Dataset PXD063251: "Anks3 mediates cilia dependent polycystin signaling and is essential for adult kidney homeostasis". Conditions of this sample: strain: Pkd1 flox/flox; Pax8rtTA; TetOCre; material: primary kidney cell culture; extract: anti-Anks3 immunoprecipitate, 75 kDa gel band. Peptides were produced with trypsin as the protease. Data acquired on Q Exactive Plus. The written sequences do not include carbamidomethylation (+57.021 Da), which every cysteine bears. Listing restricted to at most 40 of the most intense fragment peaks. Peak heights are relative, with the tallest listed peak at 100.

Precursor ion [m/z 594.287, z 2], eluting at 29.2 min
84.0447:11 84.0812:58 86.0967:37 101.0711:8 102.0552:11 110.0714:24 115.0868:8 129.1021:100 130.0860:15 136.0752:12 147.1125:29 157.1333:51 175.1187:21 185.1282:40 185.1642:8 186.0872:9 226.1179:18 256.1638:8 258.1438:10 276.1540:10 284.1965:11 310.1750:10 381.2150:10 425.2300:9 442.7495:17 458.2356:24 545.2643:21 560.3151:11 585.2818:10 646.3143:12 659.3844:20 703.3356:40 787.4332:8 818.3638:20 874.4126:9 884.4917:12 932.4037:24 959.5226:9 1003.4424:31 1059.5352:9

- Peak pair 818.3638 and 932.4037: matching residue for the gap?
  The gap equals 114.0399 and corresponds to asparagine (N), which has a residue mass of 114.0429.

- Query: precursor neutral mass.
  Multiplying (m/z − 1.00728) by 2 gives a neutral mass of 1186.559 Da.

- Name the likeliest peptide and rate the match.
  ALANDGTSPGER
Chance of being right: 99%

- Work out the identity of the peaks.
  y1 +R (175.1187), y4 +PGE (458.2356), y5 +S (545.2643), y6 +T (646.3143), y7 +G (703.3356), y8 +D (818.3638), y9 +N (932.4037), y10 +A (1003.4424), b2 +AL (185.1282), b3 +A (256.1638), a2 (157.1333), prec-H2O²⁺ (585.2818), internal AN (186.0872), immonium E-H2O (84.0447), immonium L/I (86.0967), immonium E (102.0552)

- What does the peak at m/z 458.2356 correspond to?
  The ion y4 accounts for m/z 458.2356: the last 4 residues (PGER), charge 1+.